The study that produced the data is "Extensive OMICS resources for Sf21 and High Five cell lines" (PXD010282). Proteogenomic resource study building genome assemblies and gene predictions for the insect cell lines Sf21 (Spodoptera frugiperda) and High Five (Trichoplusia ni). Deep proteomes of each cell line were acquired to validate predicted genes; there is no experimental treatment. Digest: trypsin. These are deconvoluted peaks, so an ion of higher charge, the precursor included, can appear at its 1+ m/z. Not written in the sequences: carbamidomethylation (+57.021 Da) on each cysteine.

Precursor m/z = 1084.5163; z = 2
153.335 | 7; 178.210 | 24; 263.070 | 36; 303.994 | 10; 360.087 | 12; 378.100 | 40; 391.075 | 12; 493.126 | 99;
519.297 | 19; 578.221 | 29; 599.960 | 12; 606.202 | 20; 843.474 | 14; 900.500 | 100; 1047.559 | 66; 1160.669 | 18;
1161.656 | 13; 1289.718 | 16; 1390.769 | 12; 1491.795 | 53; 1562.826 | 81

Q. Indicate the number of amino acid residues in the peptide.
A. Peptide length = 19 residues.

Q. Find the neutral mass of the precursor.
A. 2167.018 Da, the result of (m/z minus 1.00728) times 2.

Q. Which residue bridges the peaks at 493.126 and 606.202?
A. gap=113.076; residue=leucine or isoleucine (L/I); residue mass=113.084

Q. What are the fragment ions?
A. y4 = 519.297, y7 = 843.474, y8 = 900.500, y9 = 1047.559, y10 = 1160.669, y13 = 1491.795, y14 = 1562.826, b3 = 378.100, b4 = 493.126, b5 = 606.202, b3-H2O = 360.087, internal DM(+15.99) = 263.070

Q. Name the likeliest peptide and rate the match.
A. DDM(+15.99)DIATTEIFGPVQQIMK
How sure: secure, 99%

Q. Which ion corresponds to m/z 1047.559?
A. The ion at m/z 1047.559 is y9, corresponding to the last 9 residues (FGPVQQIMK), charge 1+.

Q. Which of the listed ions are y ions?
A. y4, y7, y8, y9, y10, y13 and y14.